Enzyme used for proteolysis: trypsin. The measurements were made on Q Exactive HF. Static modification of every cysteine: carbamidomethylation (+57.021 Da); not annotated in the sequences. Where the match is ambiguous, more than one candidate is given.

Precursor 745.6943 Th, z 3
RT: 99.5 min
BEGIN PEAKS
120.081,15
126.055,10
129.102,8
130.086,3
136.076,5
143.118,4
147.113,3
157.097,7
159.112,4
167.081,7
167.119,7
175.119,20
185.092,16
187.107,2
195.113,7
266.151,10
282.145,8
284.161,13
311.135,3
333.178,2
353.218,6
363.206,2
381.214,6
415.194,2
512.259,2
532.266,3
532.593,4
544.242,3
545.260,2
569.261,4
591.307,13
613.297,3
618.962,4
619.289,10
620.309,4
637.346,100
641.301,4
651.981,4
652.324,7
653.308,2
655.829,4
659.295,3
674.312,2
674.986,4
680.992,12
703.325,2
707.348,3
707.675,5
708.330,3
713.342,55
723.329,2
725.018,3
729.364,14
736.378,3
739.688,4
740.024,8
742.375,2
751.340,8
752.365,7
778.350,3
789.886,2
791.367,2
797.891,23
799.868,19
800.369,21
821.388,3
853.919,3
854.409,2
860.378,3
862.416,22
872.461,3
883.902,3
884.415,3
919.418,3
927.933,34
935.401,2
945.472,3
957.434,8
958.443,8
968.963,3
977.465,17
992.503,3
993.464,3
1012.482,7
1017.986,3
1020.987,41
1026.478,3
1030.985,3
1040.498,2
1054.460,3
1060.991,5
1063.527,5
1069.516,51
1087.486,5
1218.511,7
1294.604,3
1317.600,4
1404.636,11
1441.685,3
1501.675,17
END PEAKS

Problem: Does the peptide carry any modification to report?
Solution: The answer is no.

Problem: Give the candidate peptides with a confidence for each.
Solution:
* PPSVMEHFETATRDPAFFR - 99%

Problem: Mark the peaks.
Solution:
637.35: y5
713.34: y18+++
1069.52: y18++
1020.99: y17++
927.93: y15++
797.89: y13++
862.42: y14++
800.37: b14++ isotope
175.12: y1
799.87: b14++
977.47: y16++
185.09: internal PS
120.08: F immonium
729.36: y12++
284.16: internal PSV
591.31: y10++
680.99: y17+++
266.15: internal PSV-H2O
740.02: prec-NH3+++
957.43: b17++
282.15: b3
157.10: internal PS-CO
167.08: internal PS-H2O
752.37: y6
167.12: a2
1012.48: y17-NH3++
195.11: b2
353.22: a4
381.21: b4
1060.99: y18-NH3++
1063.53: y9-NH3
739.69: prec-H2O+++
655.83: y11++
620.31: y5-NH3
641.30: b6
159.11: internal SV-CO
651.98: y16+++
569.26: b10-H2O++
532.27: y9-NH3++
1030.99: b18++
992.50: y8-NH3
544.24: internal PSVME
778.35: b7
1054.46: b9
968.96: y16-NH3++
883.90: b16++
919.42: y15-NH3++
1026.48: a9
613.30: a6
791.37: b14-NH3++
512.26: b5
187.11: internal SV
363.21: b4-H2O